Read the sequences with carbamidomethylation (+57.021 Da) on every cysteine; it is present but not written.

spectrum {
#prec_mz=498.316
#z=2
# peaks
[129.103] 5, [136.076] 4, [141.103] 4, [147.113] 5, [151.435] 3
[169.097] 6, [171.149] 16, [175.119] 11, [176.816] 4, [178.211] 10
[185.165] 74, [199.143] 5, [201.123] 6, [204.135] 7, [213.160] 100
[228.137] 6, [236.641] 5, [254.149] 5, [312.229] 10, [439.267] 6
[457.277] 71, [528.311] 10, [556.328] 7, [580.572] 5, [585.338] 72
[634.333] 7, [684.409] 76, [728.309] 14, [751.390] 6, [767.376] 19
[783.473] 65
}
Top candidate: VLVVGAPGVGK [very high]
Monoisotopic mass: 994.6175 Da; Matched intensity: 83%; Cleavages seen: 7 of 10; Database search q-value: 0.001; From protein: Uncharacterized protein LOC113494407 isoform X1 (LOC113494407, A0A7E5VJZ5); Species: Trichoplusia ni
Annotated peaks:
129.103 y1-H2O
141.103 internal-AP-CO
147.113 y1
169.097 internal-AP
171.149 internal-VV-CO
185.165 a2
199.143 internal-VV
204.135 y2
213.160 b2
228.137 internal-VGA
254.149 internal-PGV
312.229 b3
457.277 y5
528.311 y6
585.338 y7
684.409 y8
783.473 y9

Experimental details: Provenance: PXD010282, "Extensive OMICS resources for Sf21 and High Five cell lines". The study covers Spodoptera frugiperda and Trichoplusia ni. Sample details: strain: High Five; material: cells; extract: tryptic peptides, high pH reversed-phase prefractionated; method: MaxQuant Andromeda peak list, HCD FTMS. Digestion of the proteins employed trypsin. Peaks come from MaxQuant's processed lists, in which most multiply charged fragments are given as 1+.